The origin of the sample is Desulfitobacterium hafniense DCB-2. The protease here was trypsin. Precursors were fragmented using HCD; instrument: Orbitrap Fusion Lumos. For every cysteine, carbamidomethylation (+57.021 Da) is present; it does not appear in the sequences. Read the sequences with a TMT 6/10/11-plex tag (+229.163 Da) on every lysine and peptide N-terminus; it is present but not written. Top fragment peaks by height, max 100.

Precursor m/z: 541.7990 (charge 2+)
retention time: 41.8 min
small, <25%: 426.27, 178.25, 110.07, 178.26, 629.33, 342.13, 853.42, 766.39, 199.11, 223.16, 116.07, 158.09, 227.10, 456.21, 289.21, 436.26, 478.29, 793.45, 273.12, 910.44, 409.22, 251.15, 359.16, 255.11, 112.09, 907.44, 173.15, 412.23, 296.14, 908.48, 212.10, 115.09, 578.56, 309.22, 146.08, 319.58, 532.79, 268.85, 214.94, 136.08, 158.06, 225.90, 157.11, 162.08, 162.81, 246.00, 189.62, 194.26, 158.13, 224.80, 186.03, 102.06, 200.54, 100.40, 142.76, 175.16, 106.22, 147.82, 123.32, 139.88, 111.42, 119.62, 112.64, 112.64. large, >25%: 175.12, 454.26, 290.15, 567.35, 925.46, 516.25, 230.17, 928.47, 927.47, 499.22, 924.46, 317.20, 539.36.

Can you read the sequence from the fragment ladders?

Given a precursor m/z of 541.7990 and a charge of 2+, the neutral mass equals 1081.583 Da.

Here is the y series, read from the C-terminus and starting from water plus a proton (19.018):
y1 175.12: +156.10 = R
y2 290.15: +115.03 = D
y4 516.25: +226.10 = a gap that could be E + P
y5 629.33: +113.08 = L/I
y6 766.39: +137.06 = H
Taking the last y ion from MH+ leaves 316.20 = S with the terminal +229.16

b series (read from the N-terminus; start 1.007, a proton):
b1 317.20: +316.19 = S with the terminal +229.16
b2 454.26: +137.06 = H
b3 567.35: +113.09 = L/I
b5 793.45: +226.10 = a gap that could be E + P
b6 908.48: +115.03 = D
(MH+ - H2O) less the final b ion: 156.10 = R

What the steps support is SHL(226.10 Da)DR; they leave the rest open. Read L as L or I.

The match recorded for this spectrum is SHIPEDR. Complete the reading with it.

PE weighs 226.095, for the gap of 226.10.
Calculated mass 1081.572 Da; observed 1081.583 Da.

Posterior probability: 95%
Ion assignments:
102.06 → imm E
110.07 → imm H
112.09 → imm R-NH3
157.11 → y1-H2O
158.09 → y1-NH3
175.12 → y1
199.11 → internal PE-CO
223.16 → internal HI-CO
227.10 → internal PE
230.17 → cleaved tag
251.15 → internal HI
273.12 → y2-NH3
289.21 → a1
290.15 → y2
317.20 → b1
342.13 → internal PED
426.27 → a2
436.26 → b2-H2O
454.26 → b2
499.22 → y4-NH3
516.25 → y4
532.79 → p-H2O 2+
539.36 → a3
567.35 → b3
629.33 → y5
766.39 → y6
793.45 → b5
908.48 → b6